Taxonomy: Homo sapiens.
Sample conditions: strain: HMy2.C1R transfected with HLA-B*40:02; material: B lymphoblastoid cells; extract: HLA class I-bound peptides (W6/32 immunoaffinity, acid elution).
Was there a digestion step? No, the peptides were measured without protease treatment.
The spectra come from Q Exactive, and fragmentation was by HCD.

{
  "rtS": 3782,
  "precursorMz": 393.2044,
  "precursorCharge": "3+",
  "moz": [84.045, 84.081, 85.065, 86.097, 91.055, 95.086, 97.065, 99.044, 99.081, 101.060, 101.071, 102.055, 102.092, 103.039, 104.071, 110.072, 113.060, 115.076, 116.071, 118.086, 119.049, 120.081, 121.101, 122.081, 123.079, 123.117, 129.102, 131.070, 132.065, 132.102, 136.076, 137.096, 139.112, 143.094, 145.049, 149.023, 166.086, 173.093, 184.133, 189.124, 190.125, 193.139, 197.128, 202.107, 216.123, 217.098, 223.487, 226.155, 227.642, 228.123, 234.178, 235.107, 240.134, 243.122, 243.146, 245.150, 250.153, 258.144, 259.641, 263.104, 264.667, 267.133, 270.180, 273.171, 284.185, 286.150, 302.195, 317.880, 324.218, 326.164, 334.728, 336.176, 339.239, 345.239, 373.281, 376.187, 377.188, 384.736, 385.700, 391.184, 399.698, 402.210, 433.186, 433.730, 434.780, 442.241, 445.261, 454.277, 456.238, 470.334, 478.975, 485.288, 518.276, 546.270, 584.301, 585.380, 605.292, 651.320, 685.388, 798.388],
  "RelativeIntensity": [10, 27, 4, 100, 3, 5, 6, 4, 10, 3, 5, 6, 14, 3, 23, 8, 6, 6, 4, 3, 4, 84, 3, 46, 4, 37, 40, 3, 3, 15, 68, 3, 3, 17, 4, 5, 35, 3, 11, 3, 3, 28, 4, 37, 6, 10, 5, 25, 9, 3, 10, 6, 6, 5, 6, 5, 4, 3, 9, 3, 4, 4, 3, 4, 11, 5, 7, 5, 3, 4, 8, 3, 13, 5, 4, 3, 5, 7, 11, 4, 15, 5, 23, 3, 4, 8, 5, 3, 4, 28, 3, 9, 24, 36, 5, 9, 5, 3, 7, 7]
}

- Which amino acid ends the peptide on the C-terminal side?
  Phenylalanine, F.

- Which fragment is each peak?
  166.086,y1 +F
267.133,y2 +T
258.144,b2 +KE
651.320,b5 +HQQ
326.164,b5(2+)
798.388,b6 +F
399.698,b6(2+)
456.238,b7(2+) +I
240.134,b2-H2O
377.188,b3-H2O
391.184,b6-NH3(2+)
84.045,imm E-H2O
84.081,imm K-NH3
86.097,imm L/I
101.071,imm Q
102.055,imm E
110.072,imm H
120.081,imm F

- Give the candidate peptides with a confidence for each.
  KEHQQFITF
ID confidence: 0.99
Apparently also in the isolation window: REM(ox)IYPKLL (3+, m/z 393.56): y1 132.102, b2 286.150, y3 373.281, b3 433.186, y4 470.334, b4 546.270